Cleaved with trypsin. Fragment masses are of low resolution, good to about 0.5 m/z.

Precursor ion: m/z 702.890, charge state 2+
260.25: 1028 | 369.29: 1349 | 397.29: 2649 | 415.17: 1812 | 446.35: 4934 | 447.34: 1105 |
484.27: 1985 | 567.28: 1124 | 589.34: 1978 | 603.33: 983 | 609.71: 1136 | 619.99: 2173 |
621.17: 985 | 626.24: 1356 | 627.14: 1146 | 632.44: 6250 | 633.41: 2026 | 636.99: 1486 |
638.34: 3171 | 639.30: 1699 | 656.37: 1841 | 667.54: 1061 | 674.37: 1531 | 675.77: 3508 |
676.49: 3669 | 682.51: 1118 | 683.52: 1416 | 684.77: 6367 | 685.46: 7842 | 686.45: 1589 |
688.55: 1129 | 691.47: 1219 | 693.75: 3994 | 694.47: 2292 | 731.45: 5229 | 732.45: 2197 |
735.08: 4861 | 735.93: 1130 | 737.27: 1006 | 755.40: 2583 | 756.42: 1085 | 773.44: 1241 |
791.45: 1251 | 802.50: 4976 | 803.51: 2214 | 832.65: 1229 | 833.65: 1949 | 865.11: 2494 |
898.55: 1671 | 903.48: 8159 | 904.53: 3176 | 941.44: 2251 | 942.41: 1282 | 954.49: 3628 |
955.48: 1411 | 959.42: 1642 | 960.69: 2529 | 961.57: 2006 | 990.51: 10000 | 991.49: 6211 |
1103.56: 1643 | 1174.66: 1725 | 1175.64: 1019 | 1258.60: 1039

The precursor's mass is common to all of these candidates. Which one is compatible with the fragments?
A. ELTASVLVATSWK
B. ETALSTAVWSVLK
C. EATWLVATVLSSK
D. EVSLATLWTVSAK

Option B. b and y ions matched to peaks: 6 for A, 16 for B, 4 for C and 3 for D.

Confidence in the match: 99%
Fragment ions: [(990.51, "y_9"), (903.48, "y_8"), (632.44, "y_5"), (991.49, "y_9 M+1"), (731.45, "y_6"), (802.50, "y_7"), (446.35, "y_4"), (693.75, "prec-H2O 2+"), (904.53, "y_8 M+1"), (638.34, "y_12 2+"), (397.29, "b_4-H2O"), (755.40, "b_8-H2O"), (941.44, "b_9-H2O"), (803.51, "y_7 M+1"), (732.45, "y_6 M+1"), (633.41, "y_5 M+1"), (484.27, "b_5-H2O"), (656.37, "b_7-H2O"), (415.17, "b_4"), (1174.66, "y_11"), (1103.56, "y_10"), (959.42, "b_9"), (674.37, "b_7"), (942.41, "b_9-H2O M+1"), (773.44, "b_8"), (447.34, "y_4 M+1"), (756.42, "b_8-H2O M+1"), (1258.60, "b_12"), (260.25, "y_2"), (1175.64, "y_11 M+1"), (603.33, "b_6")]